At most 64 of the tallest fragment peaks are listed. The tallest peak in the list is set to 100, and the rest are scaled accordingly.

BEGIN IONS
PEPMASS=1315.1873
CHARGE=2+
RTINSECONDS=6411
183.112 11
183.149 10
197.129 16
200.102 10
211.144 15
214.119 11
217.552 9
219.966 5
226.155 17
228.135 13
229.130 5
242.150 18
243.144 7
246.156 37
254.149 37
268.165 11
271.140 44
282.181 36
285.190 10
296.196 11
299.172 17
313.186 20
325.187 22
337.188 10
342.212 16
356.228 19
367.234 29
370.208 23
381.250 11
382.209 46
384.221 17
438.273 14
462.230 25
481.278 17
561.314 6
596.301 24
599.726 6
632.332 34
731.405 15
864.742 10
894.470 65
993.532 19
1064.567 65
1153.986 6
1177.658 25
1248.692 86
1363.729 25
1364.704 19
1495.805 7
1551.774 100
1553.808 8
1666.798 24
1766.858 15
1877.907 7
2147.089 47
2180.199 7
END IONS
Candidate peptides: {"AAAVGIPGVQVDGMDALAVYVAVSEAR": "99%"}
PTMs: none
Precursor error: +0.7 ppm
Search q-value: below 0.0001
Protein: Pyruvate dehydrogenase E1 component subunit alpha (pdhA, A0A0B6ALP0)
Residues: 226-252
Stretches of unproven order: P7-V11, G13-M14, A22-V23, S24-E25, A26-R27
What each peak is: 183.149 internal IP-CO | 211.144 internal IP | 214.119 b3 | 228.135 internal VQ | 229.130 y2-NH3 | 242.150 internal AAV | 246.156 y2 | 254.149 internal PGV | 268.165 internal GIP | 285.190 a4 | 299.172 internal AAVG | 313.186 b4 | 325.187 internal GIPG | 342.212 a5 | 367.234 internal VGIP | 370.208 b5 | 382.209 internal PGVQ | 384.221 internal GVQV | 462.230 y4 | 481.278 internal PGVQV | 596.301 internal PGVQVD | 632.332 y6 | 731.405 y7 | 894.470 y8 | 993.532 y9 | 1064.567 y10 | 1177.658 y11 | 1248.692 y12 | 1363.729 y13 | 1551.774 y15 | 1666.798 y16 | 2147.089 y21

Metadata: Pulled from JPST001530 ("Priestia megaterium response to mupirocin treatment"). Organism(s): Priestia megaterium NBRC 15308 = ATCC 14581. Sample details: strain: NBRC 15308 (ATCC 14581). Cleaved with trypsin. Acquisition instrument: Q Exactive.